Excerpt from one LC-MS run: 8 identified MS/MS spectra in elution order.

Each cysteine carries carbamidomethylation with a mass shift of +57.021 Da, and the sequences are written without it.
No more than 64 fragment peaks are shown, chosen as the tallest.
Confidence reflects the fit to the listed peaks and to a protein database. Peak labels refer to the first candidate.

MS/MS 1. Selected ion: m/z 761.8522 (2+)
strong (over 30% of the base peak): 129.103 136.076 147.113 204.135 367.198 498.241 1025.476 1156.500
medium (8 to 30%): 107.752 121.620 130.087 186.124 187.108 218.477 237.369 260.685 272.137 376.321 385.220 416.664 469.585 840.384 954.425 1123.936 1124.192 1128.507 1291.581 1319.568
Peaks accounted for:
* 136.076 = immonium Y
* 204.135 = y2
* 367.198 = y3
* 1025.476 = b9
* 129.103 = y1-18
* 1156.500 = b10
* 147.113 = y1
* 498.241 = y4
* 840.384 = b7
* 130.087 = y1-17
* 385.220 = b3
* 186.124 = y2-18
* 1319.568 = b11
* 272.137 = b2
* 1128.507 = a10
* 954.425 = b8
* 1291.581 = a11
* 187.108 = y2-17
Interpretation: RDIPNEDNAMYGK, probability 99%
Mass error: +1.1 ppm
Backbone bonds with an ion: 8 of 12
Stretches of unproven order: R1-D2, P4-D7

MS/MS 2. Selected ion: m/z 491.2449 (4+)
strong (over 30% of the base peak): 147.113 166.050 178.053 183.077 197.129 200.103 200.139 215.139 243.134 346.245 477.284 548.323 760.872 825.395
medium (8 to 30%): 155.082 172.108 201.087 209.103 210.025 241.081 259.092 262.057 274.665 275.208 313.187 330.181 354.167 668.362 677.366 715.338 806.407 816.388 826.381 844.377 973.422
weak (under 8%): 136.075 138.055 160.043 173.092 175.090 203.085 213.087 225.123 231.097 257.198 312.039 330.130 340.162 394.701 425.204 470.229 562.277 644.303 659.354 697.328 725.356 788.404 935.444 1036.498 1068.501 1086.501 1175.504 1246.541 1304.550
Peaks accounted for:
* 200.103 = b2
* 183.077 = b2-17
* 215.139 = internal-LE-28
* 760.872 = y13^2
* 243.134 = internal-LE
* 548.323 = y5
* 346.245 = y3
* 477.284 = y4
* 200.139 = internal-AK
* 825.395 = y14^2
* 147.113 = y1
* 275.208 = y2
* 806.407 = y7
* 677.366 = y6
* 241.081 = internal-EE-18
* 844.377 = b15^2
* 816.388 = y14-18^2
* 274.665 = y5^2
* 313.187 = b3
* 201.087 = internal-EA
* 259.092 = internal-EE
* 172.108 = a2
* 330.181 = y6-18^2
* 173.092 = internal-EA-28
* 225.123 = internal-LE-18
* 231.097 = internal-TE
* 935.444 = y8
* 394.701 = y7-18^2
* 257.198 = y2-18
* 175.090 = internal-AM-28
* 788.404 = y7-18
* 725.356 = y12^2
* 659.354 = y6-18
* 1036.498 = y9
* 213.087 = internal-TE-18
* 425.204 = b4-17
* 330.130 = internal-EAE
* 203.085 = internal-AM
Interpretation: AQLEAERQTEEEAMAKK, probability 99%
Mass error: -1.0 ppm
Backbone bonds with an ion: 13 of 16
Stretches of unproven order: A1-Q2, E6-Q8

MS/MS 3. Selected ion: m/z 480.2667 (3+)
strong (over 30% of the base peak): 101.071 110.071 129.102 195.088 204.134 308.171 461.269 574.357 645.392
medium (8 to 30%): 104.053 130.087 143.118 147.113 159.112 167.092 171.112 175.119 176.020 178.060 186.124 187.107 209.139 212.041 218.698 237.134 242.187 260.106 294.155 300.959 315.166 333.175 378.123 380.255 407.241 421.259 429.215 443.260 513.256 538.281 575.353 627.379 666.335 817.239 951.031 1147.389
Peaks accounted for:
* 129.102 = y1-18
* 110.071 = immonium H
* 308.171 = b3
* 204.134 = y2
* 101.071 = immonium Q
* 574.357 = y5
* 461.269 = y4
* 195.088 = internal-GH
* 645.392 = y6
* 407.241 = b4
* 333.175 = y3
* 666.335 = b6
* 315.166 = y3-18
* 130.087 = y1-17
* 294.155 = internal-GHV
* 237.134 = internal-HV
* 143.118 = a2
* 538.281 = b5
* 171.112 = b2
* 104.053 = immonium M
* 186.124 = y2-18
* 443.260 = y4-18
* 209.139 = internal-HV-28
* 147.113 = y1
* 260.106 = internal-MQ
* 627.379 = y6-18
* 242.187 = internal-LK
* 167.092 = y3^2
* 187.107 = y2-17
Interpretation: LGHVMQQALKEGK, probability 99%
Mass error: +1.4 ppm
Backbone bonds with an ion: 11 of 12
Stretches of unproven order: L1-G2

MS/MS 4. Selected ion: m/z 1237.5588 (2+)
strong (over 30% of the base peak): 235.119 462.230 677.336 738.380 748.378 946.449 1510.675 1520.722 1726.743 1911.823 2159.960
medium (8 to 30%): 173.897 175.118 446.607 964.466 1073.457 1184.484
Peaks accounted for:
* 1510.675 = y13
* 748.378 = b7
* 1726.743 = y15
* 738.380 = y6
* 1911.823 = y17
* 235.119 = internal-PH
* 946.449 = b9-18
* 677.336 = b6
* 462.230 = y4
* 175.118 = y1
* 1184.484 = y10
* 964.466 = b9
* 1073.457 = y19^2
Interpretation: TLNPHNASEPTQDDTDYLSAER, probability 90%
Mass error: +1.5 ppm
Backbone bonds with an ion: 9 of 21
Stretches of unproven order: T1-N3, P4-H5, S8-E9, P10-Q12, D13-D16, Y17-L18, S19-E21

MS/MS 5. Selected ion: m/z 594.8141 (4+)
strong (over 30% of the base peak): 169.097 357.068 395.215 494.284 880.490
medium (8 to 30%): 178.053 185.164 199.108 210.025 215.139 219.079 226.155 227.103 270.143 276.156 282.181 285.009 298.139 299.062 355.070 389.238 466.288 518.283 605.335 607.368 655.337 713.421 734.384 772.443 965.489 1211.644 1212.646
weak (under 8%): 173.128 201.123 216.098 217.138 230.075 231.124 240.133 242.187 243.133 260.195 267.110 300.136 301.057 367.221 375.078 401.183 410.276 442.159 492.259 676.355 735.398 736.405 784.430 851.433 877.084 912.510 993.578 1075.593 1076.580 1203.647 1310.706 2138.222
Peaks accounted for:
* 395.215 = b3
* 880.490 = y7
* 494.284 = b4
* 226.155 = internal-PK
* 655.337 = y5
* 734.384 = internal-PKHELE
* 466.288 = a4
* 607.368 = b5
* 1212.646 = y10 M+1
* 1211.644 = y10
* 965.489 = b8
* 215.139 = internal-LE-28
* 389.238 = y3
* 276.156 = y2
* 219.079 = internal-SM
* 518.283 = y4
* 851.433 = b7
* 173.128 = internal-TV-28
* 993.578 = y8
* 1310.706 = y11
* 736.405 = b6
* 492.259 = internal-PKHE
* 243.133 = internal-LE
* 267.110 = internal-HE
* 201.123 = internal-TV
* 216.098 = internal-NT
* 367.221 = a3
* 230.075 = internal-DN
Interpretation: RTHVLEDNTVSMIPKHELEK, probability 99%
Mass error: +0.2 ppm
Backbone bonds with an ion: 14 of 19
Stretches of unproven order: R1-H3, S11-M12, P14-K15, E19-K20

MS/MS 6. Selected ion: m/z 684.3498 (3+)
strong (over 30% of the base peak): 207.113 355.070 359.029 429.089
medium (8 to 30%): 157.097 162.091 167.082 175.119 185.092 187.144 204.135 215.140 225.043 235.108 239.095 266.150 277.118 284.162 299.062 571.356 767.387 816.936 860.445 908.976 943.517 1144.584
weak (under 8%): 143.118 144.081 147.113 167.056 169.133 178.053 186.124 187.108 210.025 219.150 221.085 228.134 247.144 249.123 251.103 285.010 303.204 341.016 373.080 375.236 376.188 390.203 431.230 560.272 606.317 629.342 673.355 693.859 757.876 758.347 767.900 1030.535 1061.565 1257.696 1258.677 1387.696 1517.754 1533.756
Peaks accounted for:
* 207.113 = a2
* 204.135 = y2
* 266.150 = internal-PSV-18
* 767.387 = y13^2
* 1144.584 = y10
* 943.517 = y8
* 860.445 = y15^2
* 908.976 = y16^2
* 284.162 = internal-PSV
* 816.936 = y14^2
* 235.108 = b2
* 1030.535 = y9
* 606.317 = y16^3
* 629.342 = y11^2
* 303.204 = y3
* 560.272 = internal-PSVFE
* 147.113 = y1
* 693.859 = y12^2
* 431.230 = internal-FPSV
* 187.108 = y2-17
* 376.188 = internal-VFE
* 1533.756 = y13
* 186.124 = y2-18
* 673.355 = internal-PSVFEL
* 390.203 = internal-FEL
Interpretation: SFPSVFELNSPSRWNVGK, probability 99%
Mass error: +0.2 ppm
Backbone bonds with an ion: 12 of 17
Stretches of unproven order: S1-F2, P11-N15

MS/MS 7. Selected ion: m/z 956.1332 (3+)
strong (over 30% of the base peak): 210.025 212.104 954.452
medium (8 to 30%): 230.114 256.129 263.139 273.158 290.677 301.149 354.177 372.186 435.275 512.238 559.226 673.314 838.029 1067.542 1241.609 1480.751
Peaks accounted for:
* 954.452 = y7
* 212.104 = b3-18
* 301.149 = b4
* 273.158 = a4
* 1067.542 = y8
* 230.114 = b3
* 1480.751 = y12
* 372.186 = b5
* 673.314 = b8
* 435.275 = y3
* 354.177 = b5-18
* 512.238 = internal-PLEGD
Interpretation: ATGAATEAPLEGDMAGKDLIPFCDFLR, probability 90%
Mass error: +3.5 ppm
Backbone bonds with an ion: 8 of 26
Stretches of unproven order: A1-G3, T6-A8, P9-A15, G16-L19, P21-D24, F25-R27

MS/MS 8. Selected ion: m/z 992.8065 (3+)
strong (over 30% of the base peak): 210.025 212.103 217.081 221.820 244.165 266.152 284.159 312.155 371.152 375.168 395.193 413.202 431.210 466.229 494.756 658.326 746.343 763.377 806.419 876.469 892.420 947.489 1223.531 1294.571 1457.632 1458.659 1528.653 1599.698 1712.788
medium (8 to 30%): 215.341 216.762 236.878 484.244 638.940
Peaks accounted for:
* 413.202 = b4-18
* 212.103 = internal-PN
* 763.377 = internal-PNYFQI
* 1599.698 = y14
* 1712.788 = y15
* 312.155 = b3-18
* 1528.653 = y13
* 1294.571 = y11
* 658.326 = y5
* 1457.632 = y12
* 1223.531 = y10
* 375.168 = internal-PNY
* 244.165 = y2
* 892.420 = y7
* 217.081 = b2
* 431.210 = b4
* 484.244 = b5-18
Interpretation: ESLTAPNYFQILAAYADESAYHYNPK, probability 90%
Mass error: -0.0 ppm
Backbone bonds with an ion: 11 of 25
Stretches of unproven order: E1-S2, L3-T4, A5-I11, D17-S19, A20-Y21, H22-N24, P25-K26

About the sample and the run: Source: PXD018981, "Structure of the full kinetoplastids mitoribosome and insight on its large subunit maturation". Species listed for the study: Leishmania tarentolae and Trypanosoma cruzi cruzi. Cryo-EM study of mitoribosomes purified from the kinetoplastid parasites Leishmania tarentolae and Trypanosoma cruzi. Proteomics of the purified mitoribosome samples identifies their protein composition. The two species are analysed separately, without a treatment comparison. The protease used was trypsin. Acquired on Q Exactive.